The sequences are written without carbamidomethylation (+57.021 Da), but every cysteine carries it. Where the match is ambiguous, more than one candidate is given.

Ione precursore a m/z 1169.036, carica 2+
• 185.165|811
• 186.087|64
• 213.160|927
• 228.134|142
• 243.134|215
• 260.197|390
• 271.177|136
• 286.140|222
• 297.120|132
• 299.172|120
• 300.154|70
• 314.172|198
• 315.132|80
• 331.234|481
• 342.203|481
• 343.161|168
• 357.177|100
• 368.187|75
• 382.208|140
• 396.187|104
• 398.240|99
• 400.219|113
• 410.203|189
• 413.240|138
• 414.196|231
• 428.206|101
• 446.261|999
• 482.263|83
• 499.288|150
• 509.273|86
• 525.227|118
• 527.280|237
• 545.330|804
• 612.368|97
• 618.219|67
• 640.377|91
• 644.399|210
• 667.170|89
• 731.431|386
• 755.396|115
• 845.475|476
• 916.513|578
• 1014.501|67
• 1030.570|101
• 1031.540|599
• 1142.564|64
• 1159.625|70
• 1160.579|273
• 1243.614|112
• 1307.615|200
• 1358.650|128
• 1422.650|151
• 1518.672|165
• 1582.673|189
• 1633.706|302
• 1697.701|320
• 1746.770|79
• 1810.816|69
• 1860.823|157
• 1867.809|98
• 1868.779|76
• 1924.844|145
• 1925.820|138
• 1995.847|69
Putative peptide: VLEAGGLDCDM[Oxidation]EN[Deamidated]ANSVVDALK
Probability correct: 0.99
Runners-up: none found
Mods: oxidation on M11 and deamidation on N13
Chemical formula: C95H157N25O39S2
Matched intensity: 82%
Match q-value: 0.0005
Protein match: Large ribosomal subunit protein P2 (rplp-2.1, O01504)
Location: 26-47
Protein's organism: Caenorhabditis elegans
Measured neutral mass: 2336.057 Da
Order not fixed by the main ion series: V1-L2, L21-K22
Peak labels:
- 185.165: a2
- 186.087: AN internal
- 213.160: b2
- 228.134: GGL internal
- 243.134: LE internal
- 260.197: y2
- 286.140: GLD internal
- 299.172: AGGL internal
- 300.154: DAL internal
- 314.172: LEA internal
- 315.132: EAGG internal
- 331.234: y3
- 342.203: b3
- 343.161: GGLD internal
- 400.219: NSVV internal
- 413.240: b4
- 446.261: y4
- 499.288: a6
- 509.273: b6-H2O
- 527.280: b6
- 545.330: y5
- 644.399: y6
- 731.431: y7
- 755.396: b8
- 845.475: y8
- 916.513: y9
- 1031.540: y10
- 1142.564: y11-H2O
- 1160.579: y11
- 1243.614: y12-CH4SO
- 1307.615: y12
- 1358.650: y13-CH4SO
- 1422.650: y13
- 1518.672: y14-CH4SO
- 1582.673: y14
- 1633.706: y15-CH4SO
- 1697.701: y15
- 1860.823: y18-CH4SO
- 1867.809: y17
- 1924.844: y18

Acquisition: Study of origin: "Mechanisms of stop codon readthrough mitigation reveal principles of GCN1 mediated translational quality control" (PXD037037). Species listed for the study: Caenorhabditis elegans and Homo sapiens. Protein cleavage by trypsin. For these measurements the instrument was Q Exactive HF and fragmentation was done by HCD.